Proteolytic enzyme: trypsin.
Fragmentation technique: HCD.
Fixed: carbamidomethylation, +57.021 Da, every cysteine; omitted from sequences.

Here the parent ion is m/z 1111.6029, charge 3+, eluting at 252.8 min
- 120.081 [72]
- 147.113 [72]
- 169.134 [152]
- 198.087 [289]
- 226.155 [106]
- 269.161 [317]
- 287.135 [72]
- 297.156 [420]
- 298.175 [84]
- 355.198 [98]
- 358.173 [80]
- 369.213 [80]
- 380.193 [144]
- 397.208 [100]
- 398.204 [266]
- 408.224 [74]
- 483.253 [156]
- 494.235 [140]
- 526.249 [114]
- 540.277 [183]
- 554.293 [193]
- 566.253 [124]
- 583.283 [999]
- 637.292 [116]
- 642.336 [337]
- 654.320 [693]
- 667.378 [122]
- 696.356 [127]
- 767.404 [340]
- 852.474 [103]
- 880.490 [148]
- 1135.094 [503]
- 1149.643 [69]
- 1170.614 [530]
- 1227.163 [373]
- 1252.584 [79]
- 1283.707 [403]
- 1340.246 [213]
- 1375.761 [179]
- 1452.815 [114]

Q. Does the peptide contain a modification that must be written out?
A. Yes. Modification(s): carbamylation on the N-terminus.

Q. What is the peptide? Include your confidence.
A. (carb)-GPVTNAAILLAPVSMLSSDFRPSLPLPHFNK, 0.99

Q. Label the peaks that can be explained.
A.
b(6)	583.283
b(7)	654.320
y(21)++	1170.614
y(20)++	1135.094
b(3)	297.156
y(23)++	1283.707
y(22)++	1227.163
b(8)	767.404
y(5)	642.336
a(3)	269.161
b(2)	198.087
b(4)	398.204
y(24)++	1340.246
int PVTNAA	554.293
y(25)++	1375.761
int PVTNA	483.253
b(9)	880.490
b(4)-H2O	380.193
b(5)-H2O	494.235
b(6)-NH3	566.253
b(7)-NH3	637.292
y(12)	1452.815
y(7)	852.474
int APVS	355.198
int PVT	298.175
int TNAA	358.173
y(3)	408.224
y(1)	147.113
imm. F	120.081
int TNA	287.135
y(10)	1149.643

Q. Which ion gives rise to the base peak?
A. Peak at m/z 583.283, assigned b(6): the first 6 residues (GPVTNA), charge 1+.